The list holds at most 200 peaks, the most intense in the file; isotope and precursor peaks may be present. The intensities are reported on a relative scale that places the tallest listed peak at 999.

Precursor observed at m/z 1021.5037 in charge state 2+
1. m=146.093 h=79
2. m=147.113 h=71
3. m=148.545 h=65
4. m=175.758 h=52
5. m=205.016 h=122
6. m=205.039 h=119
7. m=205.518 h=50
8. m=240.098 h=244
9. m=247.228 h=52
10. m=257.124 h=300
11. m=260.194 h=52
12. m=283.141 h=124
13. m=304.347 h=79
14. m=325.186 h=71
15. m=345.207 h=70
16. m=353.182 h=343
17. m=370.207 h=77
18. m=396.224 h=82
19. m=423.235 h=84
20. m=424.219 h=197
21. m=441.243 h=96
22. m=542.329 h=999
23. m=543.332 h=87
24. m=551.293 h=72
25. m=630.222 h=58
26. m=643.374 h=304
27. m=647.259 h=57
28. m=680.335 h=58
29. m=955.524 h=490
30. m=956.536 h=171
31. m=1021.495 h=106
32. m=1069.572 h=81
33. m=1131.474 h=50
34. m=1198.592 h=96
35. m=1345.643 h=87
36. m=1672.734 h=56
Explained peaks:
147.113,y1 +K
260.194,y2 +I
542.329,y5 +PGQ
643.374,y6 +T
955.524,y9 +PSQ
1069.572,y10 +N
1198.592,y11 +E
1345.643,y12 +M[+15.9949]
257.124,b2 +QQ
370.207,b3 +L
441.243,b4 +A
240.098,b2-NH3
353.182,b3-NH3
423.235,b4-H2O
424.219,b4-NH3
551.293,b5-H2O
680.335,b6-NH3
1021.495,prec^2
283.141,internal-PGQ
396.224,internal-PGQI
543.332,y5+i
956.536,y9+i
Potential peptides:
1. QQLAQQM[+15.9949]ENPSQTPGQIK (99%)
Modified residues: oxidation on M7 | Chemical formula: C84H140N26O31S | Calculated mass: 2040.9899 Da | Explained intensity: 81% | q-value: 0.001 | Observed mass: 2040.993 Da

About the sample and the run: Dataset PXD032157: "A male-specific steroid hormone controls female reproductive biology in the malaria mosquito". This sample is of Anopheles gambiae str. PEST origin. The study asks which steroid hormones control female post-mating biology in Anopheles gambiae and identifies a male-specific ecdysteroid (3D20E) and its activating phosphatase. For proteomics, 15N-labelled virgin females were mated to unlabelled males, and female atria were collected at 3, 12 and 24 hours post-mating, alongside virgin atria and virgin male accessory glands, to identify male ejaculate proteins. Soluble (supernatant) and insoluble (pellet) fractions were analysed separately. Proteolytic enzyme: trypsin. Instrument and fragmentation method: Q Exactive HF, HCD.